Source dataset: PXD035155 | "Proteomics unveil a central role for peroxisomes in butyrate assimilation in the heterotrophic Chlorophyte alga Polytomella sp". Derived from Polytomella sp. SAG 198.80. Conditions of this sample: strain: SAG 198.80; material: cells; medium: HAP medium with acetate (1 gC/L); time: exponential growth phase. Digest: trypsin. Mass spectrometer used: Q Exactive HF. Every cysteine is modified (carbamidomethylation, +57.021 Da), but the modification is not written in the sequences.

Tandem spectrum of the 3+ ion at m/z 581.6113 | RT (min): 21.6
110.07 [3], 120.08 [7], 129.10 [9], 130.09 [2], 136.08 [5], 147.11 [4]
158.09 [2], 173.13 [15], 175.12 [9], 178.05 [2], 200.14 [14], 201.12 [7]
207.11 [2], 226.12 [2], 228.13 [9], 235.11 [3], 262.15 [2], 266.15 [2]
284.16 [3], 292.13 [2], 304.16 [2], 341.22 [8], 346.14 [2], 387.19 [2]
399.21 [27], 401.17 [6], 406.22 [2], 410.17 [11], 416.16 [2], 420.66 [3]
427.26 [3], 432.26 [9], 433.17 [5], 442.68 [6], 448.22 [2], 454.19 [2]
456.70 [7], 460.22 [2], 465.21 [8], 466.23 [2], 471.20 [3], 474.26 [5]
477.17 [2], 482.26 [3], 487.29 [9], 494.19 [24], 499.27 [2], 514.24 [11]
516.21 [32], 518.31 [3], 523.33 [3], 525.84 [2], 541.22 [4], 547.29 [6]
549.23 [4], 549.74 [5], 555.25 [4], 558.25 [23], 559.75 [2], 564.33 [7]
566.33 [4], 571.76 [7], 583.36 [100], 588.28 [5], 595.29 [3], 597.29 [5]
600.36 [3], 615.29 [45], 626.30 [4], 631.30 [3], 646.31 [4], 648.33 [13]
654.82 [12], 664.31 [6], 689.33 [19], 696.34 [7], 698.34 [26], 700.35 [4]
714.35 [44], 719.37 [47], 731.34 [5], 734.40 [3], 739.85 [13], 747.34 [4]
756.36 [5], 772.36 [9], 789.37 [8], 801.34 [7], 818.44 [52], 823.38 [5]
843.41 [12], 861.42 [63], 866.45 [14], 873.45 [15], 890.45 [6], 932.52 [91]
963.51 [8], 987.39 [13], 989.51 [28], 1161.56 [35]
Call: SLM[+15.9949]SFGDKFVTDHSR
Match confidence: 99%
PTMs: oxidation on M3 | Molecular formula: C75H115N21O25S | Error: +1.5 ppm | Bonds covered: 12 of 14 | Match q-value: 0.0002 | Measured neutral mass: 1741.812 Da | Stretches of unproven order: S1-L2, G6-D7
Annotation: 110.07 [immonium H], 120.08 [immonium F], 158.09 [y1-17], 173.13 [a2], 175.12 [y1], 201.12 [b2], 262.15 [y2], 284.16 [b3-64], 292.13 [internal-SFG], 399.21 [y3], 448.22 [internal-FGDK], 514.24 [y4], 615.29 [y5], 646.31 [y11-17(2+)], 654.82 [y11(2+)], 689.33 [y12-18(2+)], 696.34 [y6-18], 698.34 [y12(2+)], 714.35 [y6], 843.41 [y7-18], 861.42 [y7], 989.51 [y8], 1161.56 [y10]